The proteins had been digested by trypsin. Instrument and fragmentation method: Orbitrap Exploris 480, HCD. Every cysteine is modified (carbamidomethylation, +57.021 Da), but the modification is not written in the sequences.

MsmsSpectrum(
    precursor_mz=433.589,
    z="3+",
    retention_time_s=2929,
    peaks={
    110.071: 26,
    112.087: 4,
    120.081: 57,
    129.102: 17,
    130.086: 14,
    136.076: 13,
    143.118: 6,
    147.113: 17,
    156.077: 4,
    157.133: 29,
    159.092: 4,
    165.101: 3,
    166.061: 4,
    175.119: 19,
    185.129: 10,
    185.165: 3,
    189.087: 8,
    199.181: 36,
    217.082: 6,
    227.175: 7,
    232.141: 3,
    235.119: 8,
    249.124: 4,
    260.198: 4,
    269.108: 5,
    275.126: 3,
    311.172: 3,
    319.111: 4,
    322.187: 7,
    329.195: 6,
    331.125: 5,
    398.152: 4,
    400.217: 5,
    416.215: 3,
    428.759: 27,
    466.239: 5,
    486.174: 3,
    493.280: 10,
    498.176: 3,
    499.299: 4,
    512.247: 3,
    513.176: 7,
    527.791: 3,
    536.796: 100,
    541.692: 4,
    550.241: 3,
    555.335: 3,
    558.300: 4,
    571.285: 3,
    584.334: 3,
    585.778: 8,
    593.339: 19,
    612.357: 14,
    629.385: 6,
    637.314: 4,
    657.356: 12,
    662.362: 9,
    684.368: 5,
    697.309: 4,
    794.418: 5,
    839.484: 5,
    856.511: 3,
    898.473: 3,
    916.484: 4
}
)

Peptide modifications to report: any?
No reportable modification.

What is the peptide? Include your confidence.
IISEGGIGAGLRR, 99%

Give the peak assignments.
* 175.12 = y1
* 629.39 = y6
* 856.51 = y9
* 428.76 = y9^2
* 493.28 = y10^2
* 536.80 = y11^2
* 593.34 = y12^2
* 227.18 = b2
* 555.34 = y5-NH3
* 612.36 = y6-NH3
* 839.48 = y9-NH3
* 527.79 = y11-H2O^2
* 584.33 = y12-H2O^2
* 199.18 = a2
* 189.09 = int(SE-CO)
* 217.08 = int(SE)
* 331.13 = int(SEGG)
* 112.09 = Imm-R-NH3

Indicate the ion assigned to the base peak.
The peak at m/z 536.796 is the ion y11^2, which here means the last 11 residues (SEGGIGAGLRR), charge 2+.

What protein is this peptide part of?
Alanine--tRNA ligase (alaS, A0A857DI90), residues 680 to 692.

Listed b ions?
b2.

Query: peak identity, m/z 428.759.
Ion y9^2 is the peak at m/z 428.759: the last 9 residues (GGIGAGLRR), charge 2+.